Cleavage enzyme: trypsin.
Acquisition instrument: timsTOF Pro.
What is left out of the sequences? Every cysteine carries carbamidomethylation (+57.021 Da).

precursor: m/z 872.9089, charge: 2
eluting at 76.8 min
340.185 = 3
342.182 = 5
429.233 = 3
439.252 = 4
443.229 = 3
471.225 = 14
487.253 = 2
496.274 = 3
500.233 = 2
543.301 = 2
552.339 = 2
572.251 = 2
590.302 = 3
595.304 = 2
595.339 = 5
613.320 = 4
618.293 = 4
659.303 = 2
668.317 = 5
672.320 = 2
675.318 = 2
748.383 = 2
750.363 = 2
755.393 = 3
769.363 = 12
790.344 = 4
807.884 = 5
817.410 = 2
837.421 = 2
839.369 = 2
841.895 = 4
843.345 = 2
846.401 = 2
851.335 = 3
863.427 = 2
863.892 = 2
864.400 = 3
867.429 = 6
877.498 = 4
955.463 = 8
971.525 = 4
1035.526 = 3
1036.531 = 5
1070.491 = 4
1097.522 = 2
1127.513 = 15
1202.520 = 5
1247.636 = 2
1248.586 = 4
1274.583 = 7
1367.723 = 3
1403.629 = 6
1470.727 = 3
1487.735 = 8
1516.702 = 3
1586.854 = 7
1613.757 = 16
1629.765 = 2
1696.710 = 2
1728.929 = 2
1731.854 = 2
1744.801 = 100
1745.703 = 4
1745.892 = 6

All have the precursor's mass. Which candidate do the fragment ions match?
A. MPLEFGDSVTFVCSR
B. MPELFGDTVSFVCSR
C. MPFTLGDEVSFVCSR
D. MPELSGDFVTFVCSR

Choice A (MPLEFGDSVTFVCSR). Number of matched b and y ions: 14 for A, 11 for B, 4 for C and 6 for D.

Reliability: very strong, 99%
Fragment matches:
PLE internal: 340.185
b3: 342.182
a4: 443.229
b4: 471.225
PLEF internal: 487.253
a5: 590.302
b5: 618.293
PLEFGD internal: 659.303
y5: 668.317
b6: 675.318
y6: 769.363
b7: 790.344
parent-H2O++: 863.892
parent-NH3++: 864.400
y8: 955.463
y9: 1070.491
y10: 1127.513
y11: 1274.583
y12: 1403.629
y13: 1516.702
y14: 1613.757
parent: 1744.801